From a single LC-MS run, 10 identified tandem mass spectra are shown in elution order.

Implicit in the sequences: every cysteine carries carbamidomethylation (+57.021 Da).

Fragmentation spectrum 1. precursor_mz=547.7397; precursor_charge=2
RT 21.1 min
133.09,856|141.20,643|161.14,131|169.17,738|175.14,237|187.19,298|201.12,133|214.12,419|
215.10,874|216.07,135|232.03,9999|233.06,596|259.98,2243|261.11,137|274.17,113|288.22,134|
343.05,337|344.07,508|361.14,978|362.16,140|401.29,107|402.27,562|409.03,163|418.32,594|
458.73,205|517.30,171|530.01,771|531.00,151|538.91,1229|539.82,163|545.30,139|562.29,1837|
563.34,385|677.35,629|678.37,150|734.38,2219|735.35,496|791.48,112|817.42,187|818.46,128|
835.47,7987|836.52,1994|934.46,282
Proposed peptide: MQATMGGGREG
Posterior probability: 0.90
Theoretical neutral mass: 1093.4645 Da | Share of listed intensity explained: 68% | Bond coverage: 4 of 10 | Observed mass: 1093.465 Da
Fragment assignments:
361.14: y3
418.32: y4
835.47: y9
563.34: b5
677.35: b7
734.38: b8
187.19: y2-H2O
545.30: b5-H2O
232.03: a2
538.91: precursor-H2O++
362.16: y3 iso1
678.37: b7 iso1
735.35: b8 iso1
836.52: y9 iso1

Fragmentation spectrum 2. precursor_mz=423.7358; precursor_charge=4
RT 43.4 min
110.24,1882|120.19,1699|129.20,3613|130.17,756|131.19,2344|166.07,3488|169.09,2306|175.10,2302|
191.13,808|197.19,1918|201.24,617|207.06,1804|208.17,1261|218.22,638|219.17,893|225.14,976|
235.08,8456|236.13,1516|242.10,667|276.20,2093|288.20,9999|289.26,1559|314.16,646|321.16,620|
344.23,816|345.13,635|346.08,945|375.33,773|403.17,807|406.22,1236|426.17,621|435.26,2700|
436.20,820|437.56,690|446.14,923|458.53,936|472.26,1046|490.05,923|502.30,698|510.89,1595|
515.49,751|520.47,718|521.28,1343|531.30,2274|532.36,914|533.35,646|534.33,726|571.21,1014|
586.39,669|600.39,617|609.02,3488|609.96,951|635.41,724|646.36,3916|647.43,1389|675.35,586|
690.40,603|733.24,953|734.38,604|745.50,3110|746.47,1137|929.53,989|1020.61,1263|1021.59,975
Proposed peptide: IQPHPVFKVDGADLR
Posterior probability: 0.99
Theoretical neutral mass: 1690.9155 Da | Share of listed intensity explained: 41% | Bond coverage: 10 of 14 | Observed mass: 1690.914 Da
Fragment assignments:
175.10: y1
288.20: y2
403.17: y3
531.30: y5
646.36: y6
745.50: y7
437.56: y8++
1020.61: y9
510.89: y9++
609.02: y11++
242.10: b2
225.14: b2-NH3
321.16: b3-H2O
929.53: b8-H2O
110.24: H immonium
120.19: F immonium
532.36: y5 iso1
647.43: y6 iso1
746.47: y7 iso1
1021.59: y9 iso1

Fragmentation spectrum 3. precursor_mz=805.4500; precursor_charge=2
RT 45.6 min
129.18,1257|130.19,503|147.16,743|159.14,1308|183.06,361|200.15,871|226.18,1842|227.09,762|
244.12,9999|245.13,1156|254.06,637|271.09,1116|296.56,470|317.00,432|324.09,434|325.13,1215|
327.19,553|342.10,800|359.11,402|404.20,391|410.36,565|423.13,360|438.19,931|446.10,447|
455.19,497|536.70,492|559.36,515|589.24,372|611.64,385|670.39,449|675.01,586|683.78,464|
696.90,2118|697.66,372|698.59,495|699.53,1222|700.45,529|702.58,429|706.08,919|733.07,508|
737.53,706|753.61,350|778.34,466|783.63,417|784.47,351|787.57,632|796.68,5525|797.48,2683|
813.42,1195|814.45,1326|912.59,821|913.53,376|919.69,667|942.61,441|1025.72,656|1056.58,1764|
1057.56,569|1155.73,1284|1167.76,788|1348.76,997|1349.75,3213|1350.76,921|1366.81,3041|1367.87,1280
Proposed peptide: QAAALVNKDLGGLDPK
Posterior probability: 0.99
Theoretical neutral mass: 1608.8835 Da | Share of listed intensity explained: 67% | Bond coverage: 10 of 15 | Observed mass: 1608.885 Da
Fragment assignments:
147.16: y1
244.12: y2
359.11: y3
699.53: y7
814.45: y8
942.61: y9
1056.58: y10
1155.73: y11
670.39: y13++
706.08: y14++
200.15: b2
271.09: b3
1366.81: b14
129.18: y1-H2O
226.18: y2-H2O
696.90: y14-H2O++
183.06: b2-NH3
254.06: b3-NH3
324.09: b4-H2O
325.13: b4-NH3
438.19: b5-NH3
778.34: b8-H2O
1348.76: b14-H2O
1349.75: b14-NH3
796.68: precursor-H2O++
700.45: y7 iso1
1057.56: y10 iso1
1350.76: b14-NH3 iso1
1367.87: b14 iso1

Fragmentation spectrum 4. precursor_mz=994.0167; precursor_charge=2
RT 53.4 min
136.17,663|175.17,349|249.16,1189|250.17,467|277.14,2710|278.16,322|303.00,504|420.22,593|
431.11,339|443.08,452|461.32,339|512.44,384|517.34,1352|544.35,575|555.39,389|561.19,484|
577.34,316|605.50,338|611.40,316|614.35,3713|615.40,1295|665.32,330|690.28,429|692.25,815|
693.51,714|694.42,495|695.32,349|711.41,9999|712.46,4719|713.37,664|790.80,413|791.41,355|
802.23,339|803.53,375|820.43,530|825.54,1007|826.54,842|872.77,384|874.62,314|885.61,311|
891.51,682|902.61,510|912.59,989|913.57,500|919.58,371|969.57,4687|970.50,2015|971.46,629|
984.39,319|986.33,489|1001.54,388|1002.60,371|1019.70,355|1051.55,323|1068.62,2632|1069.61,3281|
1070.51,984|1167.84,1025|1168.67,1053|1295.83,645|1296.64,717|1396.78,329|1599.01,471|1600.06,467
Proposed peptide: YLLSNTQVVGSNPPPGSTR
Posterior probability: 0.99
Theoretical neutral mass: 1986.0171 Da | Share of listed intensity explained: 69% | Bond coverage: 13 of 18 | Observed mass: 1986.019 Da
Fragment assignments:
175.17: y1
420.22: y4
517.34: y5
614.35: y6
711.41: y7
825.54: y8
912.59: y9
969.57: y10
1068.62: y11
1167.84: y12
1295.83: y13
1396.78: y14
277.14: b2
692.25: b6
820.43: b7
919.58: b8
693.51: y7-H2O
1051.55: y11-NH3
803.53: b7-NH3
902.61: b8-NH3
1001.54: b9-NH3
249.16: a2
891.51: a8
615.40: y6 iso1
712.46: y7 iso1
913.57: y9 iso1
970.50: y10 iso1

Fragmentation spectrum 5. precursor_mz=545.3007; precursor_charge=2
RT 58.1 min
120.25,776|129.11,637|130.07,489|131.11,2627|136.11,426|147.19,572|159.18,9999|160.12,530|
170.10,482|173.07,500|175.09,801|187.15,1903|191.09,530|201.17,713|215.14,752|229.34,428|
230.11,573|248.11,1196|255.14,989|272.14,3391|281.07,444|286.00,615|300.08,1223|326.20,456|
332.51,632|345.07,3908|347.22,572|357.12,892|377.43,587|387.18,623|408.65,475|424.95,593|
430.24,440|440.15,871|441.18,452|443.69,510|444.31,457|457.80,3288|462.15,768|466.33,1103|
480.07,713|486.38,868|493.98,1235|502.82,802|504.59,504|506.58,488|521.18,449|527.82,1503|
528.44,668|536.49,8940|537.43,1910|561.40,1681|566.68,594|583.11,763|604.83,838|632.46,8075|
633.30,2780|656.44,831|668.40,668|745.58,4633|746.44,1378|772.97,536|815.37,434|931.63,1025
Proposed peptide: SAWIAVDVTK
Posterior probability: 0.99
Theoretical neutral mass: 1088.5866 Da | Share of listed intensity explained: 45% | Bond coverage: 7 of 9 | Observed mass: 1088.587 Da
Fragment assignments:
147.19: y1
248.11: y2
347.22: y3
561.40: y5
632.46: y6
745.58: y7
931.63: y8
466.33: y8++
345.07: b3
129.11: y1-H2O
444.31: y4-H2O
131.11: a2
430.24: a4
536.49: precursor-H2O++
633.30: y6 iso1
746.44: y7 iso1

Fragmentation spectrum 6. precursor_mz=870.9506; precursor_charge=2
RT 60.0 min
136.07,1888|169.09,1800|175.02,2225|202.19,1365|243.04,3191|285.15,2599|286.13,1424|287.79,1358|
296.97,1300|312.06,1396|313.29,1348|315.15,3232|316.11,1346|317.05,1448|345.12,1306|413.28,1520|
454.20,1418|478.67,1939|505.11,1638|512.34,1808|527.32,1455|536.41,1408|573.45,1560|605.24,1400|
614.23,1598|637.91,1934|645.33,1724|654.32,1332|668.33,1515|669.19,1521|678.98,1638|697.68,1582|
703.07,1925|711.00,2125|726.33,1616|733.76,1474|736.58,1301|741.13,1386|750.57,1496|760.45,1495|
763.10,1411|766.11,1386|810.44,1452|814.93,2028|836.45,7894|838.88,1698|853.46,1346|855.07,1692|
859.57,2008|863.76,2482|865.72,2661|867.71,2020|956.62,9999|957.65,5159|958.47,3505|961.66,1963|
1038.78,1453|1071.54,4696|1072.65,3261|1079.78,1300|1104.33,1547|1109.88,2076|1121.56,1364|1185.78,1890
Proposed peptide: IEEGQIDPSFVITHR
Posterior probability: 0.99
Theoretical neutral mass: 1739.8842 Da | Share of listed intensity explained: 26% | Bond coverage: 7 of 14 | Observed mass: 1739.887 Da
Fragment assignments:
175.02: y1
312.06: y2
413.28: y3
859.57: y7
956.62: y8
1071.54: y9
536.41: y9++
243.04: b2
957.65: y8 iso1
1072.65: y9 iso1

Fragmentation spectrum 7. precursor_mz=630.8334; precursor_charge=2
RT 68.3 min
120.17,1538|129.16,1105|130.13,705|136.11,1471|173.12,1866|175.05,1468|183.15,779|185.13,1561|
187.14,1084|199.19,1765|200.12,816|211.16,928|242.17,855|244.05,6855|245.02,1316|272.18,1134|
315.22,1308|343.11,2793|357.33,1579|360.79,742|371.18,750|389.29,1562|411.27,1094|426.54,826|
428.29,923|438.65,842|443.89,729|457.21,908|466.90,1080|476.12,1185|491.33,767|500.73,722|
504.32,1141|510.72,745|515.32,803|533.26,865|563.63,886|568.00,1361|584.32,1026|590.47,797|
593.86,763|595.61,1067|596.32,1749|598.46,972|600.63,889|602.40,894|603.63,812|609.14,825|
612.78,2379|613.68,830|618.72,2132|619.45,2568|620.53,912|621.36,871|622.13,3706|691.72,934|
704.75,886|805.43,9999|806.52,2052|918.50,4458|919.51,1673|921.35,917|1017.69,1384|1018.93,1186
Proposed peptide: SGVVLWDDTIR
Posterior probability: 0.99
Theoretical neutral mass: 1259.6510 Da | Share of listed intensity explained: 45% | Bond coverage: 7 of 10 | Observed mass: 1259.652 Da
Fragment assignments:
175.05: y1
389.29: y3
504.32: y4
619.45: y5
805.43: y6
918.50: y7
1017.69: y8
244.05: b3
343.11: b4
371.18: y3-H2O
315.22: a4
622.13: precursor-H2O++
620.53: y5 iso1
806.52: y6 iso1
919.51: y7 iso1

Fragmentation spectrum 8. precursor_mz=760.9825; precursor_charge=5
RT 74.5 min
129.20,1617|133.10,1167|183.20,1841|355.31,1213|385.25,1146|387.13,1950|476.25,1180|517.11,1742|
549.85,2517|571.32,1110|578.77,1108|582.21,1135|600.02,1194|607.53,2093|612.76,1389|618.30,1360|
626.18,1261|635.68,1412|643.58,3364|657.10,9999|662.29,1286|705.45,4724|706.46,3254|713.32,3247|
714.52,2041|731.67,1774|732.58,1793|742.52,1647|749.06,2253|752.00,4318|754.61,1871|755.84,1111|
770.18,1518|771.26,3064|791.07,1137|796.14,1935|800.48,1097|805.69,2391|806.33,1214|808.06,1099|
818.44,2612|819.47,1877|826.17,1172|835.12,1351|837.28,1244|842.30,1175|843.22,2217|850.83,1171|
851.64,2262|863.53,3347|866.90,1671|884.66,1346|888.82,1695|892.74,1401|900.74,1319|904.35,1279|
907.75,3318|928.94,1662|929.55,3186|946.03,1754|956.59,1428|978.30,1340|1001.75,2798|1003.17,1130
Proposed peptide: IKEISRGEGADGVIDCVGMEASAGHGLSSVISTLQEK
Posterior probability: 0.90
Theoretical neutral mass: 3799.8721 Da | Share of listed intensity explained: 36% | Bond coverage: 13 of 36 | Observed mass: 3799.876 Da
Fragment assignments:
517.11: y4
618.30: y5
705.45: y6
818.44: y7
907.75: y18++
1001.75: y20++
863.53: y25+++
571.32: b5
578.77: b11++
607.53: b12++
657.10: b13++
713.32: b14++
771.26: b15++
928.94: b18++
129.20: y1-H2O
800.48: y7-H2O

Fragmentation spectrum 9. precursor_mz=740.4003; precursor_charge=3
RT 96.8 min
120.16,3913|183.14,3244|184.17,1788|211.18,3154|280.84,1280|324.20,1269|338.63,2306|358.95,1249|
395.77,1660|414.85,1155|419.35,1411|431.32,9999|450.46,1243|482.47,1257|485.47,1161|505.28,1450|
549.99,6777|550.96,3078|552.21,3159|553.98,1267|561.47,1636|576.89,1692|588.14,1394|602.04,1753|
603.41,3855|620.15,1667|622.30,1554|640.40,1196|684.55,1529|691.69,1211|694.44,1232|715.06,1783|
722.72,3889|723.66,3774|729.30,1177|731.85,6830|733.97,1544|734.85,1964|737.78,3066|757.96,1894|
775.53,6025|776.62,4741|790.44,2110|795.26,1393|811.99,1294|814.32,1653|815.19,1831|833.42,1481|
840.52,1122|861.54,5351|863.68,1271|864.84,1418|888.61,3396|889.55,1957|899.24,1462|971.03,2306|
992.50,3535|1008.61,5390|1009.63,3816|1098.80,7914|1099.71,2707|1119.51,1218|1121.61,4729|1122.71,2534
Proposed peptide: RSEFGVNAFLPLLGDEVSLR
Posterior probability: 0.90
Theoretical neutral mass: 2218.1746 Da | Share of listed intensity explained: 45% | Bond coverage: 7 of 19 | Observed mass: 2218.179 Da
Fragment assignments:
603.41: y5
775.53: y7
888.61: y8
1098.80: y10
549.99: y10++
790.44: b7
395.77: b7++
861.54: b8
431.32: b8++
1008.61: b9
1121.61: b10
561.47: b10++
734.85: precursor-H2O+++
120.16: F immonium
889.55: y8 iso1
1009.63: b9 iso1
1099.71: y10 iso1
1122.71: b10 iso1

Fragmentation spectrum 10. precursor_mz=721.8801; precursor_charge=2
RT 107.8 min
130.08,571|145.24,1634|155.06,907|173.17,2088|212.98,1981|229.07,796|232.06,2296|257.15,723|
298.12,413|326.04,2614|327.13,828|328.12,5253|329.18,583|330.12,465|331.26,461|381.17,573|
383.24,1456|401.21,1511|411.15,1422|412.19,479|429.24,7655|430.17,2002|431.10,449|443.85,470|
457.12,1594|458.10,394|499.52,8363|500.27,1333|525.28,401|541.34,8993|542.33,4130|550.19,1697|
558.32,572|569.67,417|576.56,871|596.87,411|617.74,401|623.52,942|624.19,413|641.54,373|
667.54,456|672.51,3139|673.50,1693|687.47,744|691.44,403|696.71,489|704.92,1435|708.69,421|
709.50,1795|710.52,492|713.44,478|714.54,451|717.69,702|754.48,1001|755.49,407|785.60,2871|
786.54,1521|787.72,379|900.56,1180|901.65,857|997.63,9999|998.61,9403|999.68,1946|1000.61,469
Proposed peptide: CIATPDLMPLVGR
Posterior probability: 0.99
Theoretical neutral mass: 1441.7421 Da | Share of listed intensity explained: 43% | Bond coverage: 7 of 12 | Observed mass: 1441.746 Da
Fragment assignments:
232.06: y2
541.34: y5
672.51: y6
785.60: y7
900.56: y8
997.63: y9
499.52: y9++
550.19: y10++
576.56: y11-H2O++
525.28: b5-H2O
542.33: y5 iso1
673.50: y6 iso1
786.54: y7 iso1
901.65: y8 iso1

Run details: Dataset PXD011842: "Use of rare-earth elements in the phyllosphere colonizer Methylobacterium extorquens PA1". The sample was obtained from Methylorubrum extorquens PA1. Conditions of this sample: strain: PA1; material: bacterial cells; setting: in planta (Arabidopsis thaliana phyllosphere). The peptides result from digestion with trypsin. Acquisition details: instrument Orbitrap Fusion, fragmentation HCD. Low-resolution MS/MS; allow 0.5 m/z on fragment masses.